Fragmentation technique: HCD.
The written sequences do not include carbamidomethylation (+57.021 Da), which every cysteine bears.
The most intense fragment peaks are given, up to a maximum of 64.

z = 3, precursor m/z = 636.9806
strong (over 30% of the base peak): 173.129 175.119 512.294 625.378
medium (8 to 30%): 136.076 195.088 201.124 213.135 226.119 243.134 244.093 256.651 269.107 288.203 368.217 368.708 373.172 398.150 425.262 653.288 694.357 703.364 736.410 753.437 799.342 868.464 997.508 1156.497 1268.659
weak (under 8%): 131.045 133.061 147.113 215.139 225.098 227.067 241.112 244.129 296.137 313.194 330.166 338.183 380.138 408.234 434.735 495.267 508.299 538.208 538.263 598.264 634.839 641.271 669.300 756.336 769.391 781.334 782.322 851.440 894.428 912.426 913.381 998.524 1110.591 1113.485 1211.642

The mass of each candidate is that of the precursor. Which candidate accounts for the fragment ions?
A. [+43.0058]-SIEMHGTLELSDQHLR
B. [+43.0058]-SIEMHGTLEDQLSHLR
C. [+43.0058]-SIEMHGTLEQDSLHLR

Answer: B

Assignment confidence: 99%
Peak assignments: b1 (131.05), internal LS-CO (173.13), y1 (175.12), internal HG (195.09), internal LS (201.12), y3++ (213.14), internal TL (215.14), internal SH (225.10), b2-H2O (226.12), internal MH-CO (241.11), internal IE (243.13), internal DQ (244.09), b2 (244.13), y4++ (256.65), internal MH (269.11), y2 (288.20), internal HGT (296.14), y5++ (313.19), internal LSH (338.18), y6-H2O++ (368.22), y6-NH3++ (368.71), b3 (373.17), internal EMH-H2O (380.14), internal EMH (398.15), y3-NH3 (408.23), y3 (425.26), y7++ (434.74), y4-NH3 (495.27), y4 (512.29), y5 (625.38), y11++ (634.84), b5 (641.27), y12-H2O++ (694.36), y12++ (703.36), y6-NH3 (736.41), y6 (753.44), b7-H2O (781.33), b7 (799.34), y7-NH3 (851.44), y7 (868.46), b8 (912.43), y8 (997.51), y9 (1110.59), b10 (1156.50), y10 (1211.64), y11 (1268.66)